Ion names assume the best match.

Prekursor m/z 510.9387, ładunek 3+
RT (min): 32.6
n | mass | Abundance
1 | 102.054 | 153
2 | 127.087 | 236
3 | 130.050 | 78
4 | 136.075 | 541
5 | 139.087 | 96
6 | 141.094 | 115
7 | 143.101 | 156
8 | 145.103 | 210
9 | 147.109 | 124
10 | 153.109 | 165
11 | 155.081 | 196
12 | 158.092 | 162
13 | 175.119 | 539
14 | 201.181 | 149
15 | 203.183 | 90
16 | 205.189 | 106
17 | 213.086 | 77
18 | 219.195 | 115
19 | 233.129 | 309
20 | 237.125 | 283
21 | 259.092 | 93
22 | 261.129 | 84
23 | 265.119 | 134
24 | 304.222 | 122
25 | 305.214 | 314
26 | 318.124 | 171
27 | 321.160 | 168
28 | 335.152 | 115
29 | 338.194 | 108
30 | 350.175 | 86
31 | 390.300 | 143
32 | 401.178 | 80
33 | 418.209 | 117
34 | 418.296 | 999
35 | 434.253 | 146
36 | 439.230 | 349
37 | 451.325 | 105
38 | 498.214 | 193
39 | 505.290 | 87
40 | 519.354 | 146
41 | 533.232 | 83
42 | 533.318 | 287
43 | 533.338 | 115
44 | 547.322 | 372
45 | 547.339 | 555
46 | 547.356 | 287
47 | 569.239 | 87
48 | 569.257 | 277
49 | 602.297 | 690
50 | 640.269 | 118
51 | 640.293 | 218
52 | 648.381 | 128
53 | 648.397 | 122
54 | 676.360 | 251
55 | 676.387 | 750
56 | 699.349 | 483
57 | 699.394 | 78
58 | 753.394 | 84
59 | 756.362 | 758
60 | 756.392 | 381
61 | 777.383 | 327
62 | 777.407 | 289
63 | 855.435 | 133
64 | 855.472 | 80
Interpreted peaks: 175.119 -> y1 +R, 439.230 -> y3 +TY, 602.297 -> y4 +Y, 699.349 -> y5 +P, 350.175 -> y5++, 756.362 -> y6 +G, 855.435 -> y7 +V, 418.296 -> b1 +(itraq8)-L, 547.339 -> b2 +E, 676.387 -> b3 +E, 158.092 -> y1-NH3, 321.160 -> y2-NH3, 390.300 -> a1, 648.381 -> a3, 127.087 -> internal-GP-CO, 155.081 -> internal-GP, 237.125 -> internal-YT-CO, 259.092 -> internal-EE, 265.119 -> internal-YT, 102.054 -> imm. E, 136.075 -> imm. Y, 305.214 -> tag ion
Ranked matches:
1. (itraq8)-LEEVGPYTYR (confidence 0.99)
Modified residues: an iTRAQ 8-plex tag on the N-terminus | Elemental formula: C63[13C]7H107N16[15N]O21 | Error: -5.9 ppm | Matched intensity: 54% | Taxon: Felis catus | Neutral mass: 1529.794 Da | Order not shown by the fragments: T8-Y9

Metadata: The sample comes from Felis catus. Recorded for this sample: time: 7 days post-infection. The proteins underwent trypsin digestion. Instrument | TripleTOF 5600.